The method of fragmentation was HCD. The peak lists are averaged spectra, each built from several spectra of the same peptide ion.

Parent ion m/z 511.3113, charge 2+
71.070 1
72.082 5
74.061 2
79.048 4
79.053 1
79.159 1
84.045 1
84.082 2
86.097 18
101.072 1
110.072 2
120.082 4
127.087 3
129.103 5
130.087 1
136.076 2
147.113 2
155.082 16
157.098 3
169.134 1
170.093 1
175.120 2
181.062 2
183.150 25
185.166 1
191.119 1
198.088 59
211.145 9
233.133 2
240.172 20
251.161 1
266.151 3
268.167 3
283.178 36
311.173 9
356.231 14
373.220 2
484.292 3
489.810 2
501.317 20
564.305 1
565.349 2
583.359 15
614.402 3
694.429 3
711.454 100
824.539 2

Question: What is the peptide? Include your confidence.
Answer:
1) (+43.01)-GPIPLPTRK (99%)

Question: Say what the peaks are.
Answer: 711.454 y6; 198.088 b2; 283.178 a3; 183.150 int. PI-28; 501.317 y4; 86.097 imm L/I; 356.231 y6^2+; 211.145 int. PI; 311.173 b3; 129.103 y1-18; 614.402 y5; 694.429 y6-17; 484.292 y4-17; 84.082 imm K-17; 565.349 int. PLPTR; 824.539 y7; 147.113 y1; 74.061 imm T; 251.161 y4^2+; 170.093 a2; 130.087 y1-17